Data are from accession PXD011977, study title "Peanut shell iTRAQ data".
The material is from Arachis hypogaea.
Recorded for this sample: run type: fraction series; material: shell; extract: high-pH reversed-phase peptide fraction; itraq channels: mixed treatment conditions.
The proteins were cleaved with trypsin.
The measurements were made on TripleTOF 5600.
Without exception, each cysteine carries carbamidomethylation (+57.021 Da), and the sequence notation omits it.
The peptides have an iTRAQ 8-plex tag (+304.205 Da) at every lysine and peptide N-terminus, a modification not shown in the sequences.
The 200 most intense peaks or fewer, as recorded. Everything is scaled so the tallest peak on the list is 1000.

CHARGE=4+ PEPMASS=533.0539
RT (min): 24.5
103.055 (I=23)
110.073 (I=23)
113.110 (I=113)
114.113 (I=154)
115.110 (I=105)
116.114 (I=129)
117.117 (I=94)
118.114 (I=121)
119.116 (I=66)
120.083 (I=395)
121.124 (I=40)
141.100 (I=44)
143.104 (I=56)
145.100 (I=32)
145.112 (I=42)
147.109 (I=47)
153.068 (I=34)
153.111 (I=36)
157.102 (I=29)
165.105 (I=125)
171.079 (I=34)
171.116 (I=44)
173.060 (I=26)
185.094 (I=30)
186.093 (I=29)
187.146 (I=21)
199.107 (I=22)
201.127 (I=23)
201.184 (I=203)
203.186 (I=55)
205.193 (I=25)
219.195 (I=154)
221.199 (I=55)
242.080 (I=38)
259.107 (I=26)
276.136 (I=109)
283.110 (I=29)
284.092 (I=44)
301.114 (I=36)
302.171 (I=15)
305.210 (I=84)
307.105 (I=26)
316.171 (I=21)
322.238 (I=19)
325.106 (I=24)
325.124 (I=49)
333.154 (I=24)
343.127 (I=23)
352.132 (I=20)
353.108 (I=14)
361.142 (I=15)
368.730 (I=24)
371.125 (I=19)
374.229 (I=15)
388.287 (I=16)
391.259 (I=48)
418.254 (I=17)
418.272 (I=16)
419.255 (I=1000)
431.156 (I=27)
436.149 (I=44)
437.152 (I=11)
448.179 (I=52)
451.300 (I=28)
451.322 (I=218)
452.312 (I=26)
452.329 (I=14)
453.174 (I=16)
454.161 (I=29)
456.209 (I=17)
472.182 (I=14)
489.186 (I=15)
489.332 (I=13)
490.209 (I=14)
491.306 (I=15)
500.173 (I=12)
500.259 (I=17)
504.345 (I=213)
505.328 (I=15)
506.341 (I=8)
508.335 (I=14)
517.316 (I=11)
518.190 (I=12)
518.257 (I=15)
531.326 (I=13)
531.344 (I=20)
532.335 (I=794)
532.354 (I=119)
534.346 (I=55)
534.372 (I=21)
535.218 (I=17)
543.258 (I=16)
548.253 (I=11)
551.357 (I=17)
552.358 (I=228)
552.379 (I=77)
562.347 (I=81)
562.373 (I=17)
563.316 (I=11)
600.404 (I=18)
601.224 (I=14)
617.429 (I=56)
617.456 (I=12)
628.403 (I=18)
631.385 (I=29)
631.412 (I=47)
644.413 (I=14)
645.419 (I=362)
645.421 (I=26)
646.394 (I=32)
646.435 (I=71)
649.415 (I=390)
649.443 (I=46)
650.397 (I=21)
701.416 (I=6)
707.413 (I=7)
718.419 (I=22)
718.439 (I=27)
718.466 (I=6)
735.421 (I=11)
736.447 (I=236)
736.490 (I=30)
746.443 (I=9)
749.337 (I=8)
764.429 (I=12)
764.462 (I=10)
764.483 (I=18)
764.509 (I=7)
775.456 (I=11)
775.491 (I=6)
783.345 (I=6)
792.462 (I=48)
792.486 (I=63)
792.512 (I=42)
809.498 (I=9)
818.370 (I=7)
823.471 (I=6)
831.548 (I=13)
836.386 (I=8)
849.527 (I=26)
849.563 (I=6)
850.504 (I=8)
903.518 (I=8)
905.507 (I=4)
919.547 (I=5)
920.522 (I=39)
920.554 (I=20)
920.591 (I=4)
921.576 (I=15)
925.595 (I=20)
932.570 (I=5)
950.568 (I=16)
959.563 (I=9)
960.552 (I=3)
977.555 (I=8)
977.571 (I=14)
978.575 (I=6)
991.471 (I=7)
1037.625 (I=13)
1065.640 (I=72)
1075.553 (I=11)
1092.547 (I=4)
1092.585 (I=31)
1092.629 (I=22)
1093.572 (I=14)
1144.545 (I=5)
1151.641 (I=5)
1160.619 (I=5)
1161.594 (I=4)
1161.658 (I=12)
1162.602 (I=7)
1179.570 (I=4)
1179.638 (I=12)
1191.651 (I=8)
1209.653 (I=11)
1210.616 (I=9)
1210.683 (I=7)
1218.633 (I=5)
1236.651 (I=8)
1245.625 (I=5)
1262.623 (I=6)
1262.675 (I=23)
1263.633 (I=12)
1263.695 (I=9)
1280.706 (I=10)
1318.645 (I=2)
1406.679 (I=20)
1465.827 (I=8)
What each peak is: 451.32 y1 +K; 552.36 y2 +T; 649.42 y3 +P; 736.45 y4 +S; 368.73 y4^2+; 849.53 y5 +I; 950.57 y6 +T; 1037.63 y7 +S; 1209.65 y9 +GD; 419.26 b1 +N; 645.42 b3 +LI; 792.49 b4 +F; 920.55 b5 +Q; 977.57 b6 +G; 1092.59 b7 +D; 1179.64 b8 +S; 631.41 y3-18; 718.44 y4-18; 932.57 y6-18; 1191.65 y9-18; 628.40 b3-17; 775.46 b4-17; 903.52 b5-17; 959.56 b6-18; 960.55 b6-17; 1075.55 b7-17; 1161.59 b8-18; 1162.60 b8-17; 1262.68 b9-18; 1263.63 b9-17; 391.26 a1; 504.35 a2; 617.43 a3; 199.11 internal PT; 301.11 internal QGD; 302.17 internal STI; 333.15 internal FQG; 448.18 internal FQGD; 305.21 whole tag; 113.11 tag reporter; 114.11 tag reporter; 115.11 tag reporter; 116.11 tag reporter; 117.12 tag reporter; 118.11 tag reporter; 119.12 tag reporter; 452.33 y1 13C; 978.58 b6 13C
ID: NLIFQGDSTISPTK
Confidence: almost certain, 99%
PTMs: only the fixed ones | Molecular formula: C81[13C]14H157N23[15N]2O29 | Precursor mass error: -5.8 ppm | Backbone bonds with an ion: 12 of 13 | Measured neutral mass: 2128.186 Da | Order not fixed by the main ion series: none